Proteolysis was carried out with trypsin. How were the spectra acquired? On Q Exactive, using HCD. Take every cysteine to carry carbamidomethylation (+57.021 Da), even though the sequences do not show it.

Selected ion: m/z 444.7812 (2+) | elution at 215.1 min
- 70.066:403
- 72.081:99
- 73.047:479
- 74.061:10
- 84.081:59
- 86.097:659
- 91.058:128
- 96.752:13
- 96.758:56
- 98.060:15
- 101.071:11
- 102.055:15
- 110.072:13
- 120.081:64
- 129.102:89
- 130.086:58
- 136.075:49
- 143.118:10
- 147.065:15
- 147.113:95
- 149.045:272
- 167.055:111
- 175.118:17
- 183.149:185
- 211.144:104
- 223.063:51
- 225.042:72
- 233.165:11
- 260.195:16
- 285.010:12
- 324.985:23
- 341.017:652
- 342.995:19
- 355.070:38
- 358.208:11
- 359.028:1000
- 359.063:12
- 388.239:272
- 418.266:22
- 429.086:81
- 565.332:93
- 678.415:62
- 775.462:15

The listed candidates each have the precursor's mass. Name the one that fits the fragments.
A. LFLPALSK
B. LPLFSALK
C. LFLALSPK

Choice B (LPLFSALK).

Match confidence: 0.99
Labelled peaks: y1 at 147.113 | y2 at 260.195 | y4 at 418.266 | y5 at 565.332 | y6 at 678.415 | y7 at 775.462 | y7(2+) at 388.239 | b2 at 211.144 | y1-H2O at 129.102 | y1-NH3 at 130.086 | a2 at 183.149 | imm. P at 70.066 | imm. K-NH3 at 84.081 | imm. L/I at 86.097 | imm. F at 120.081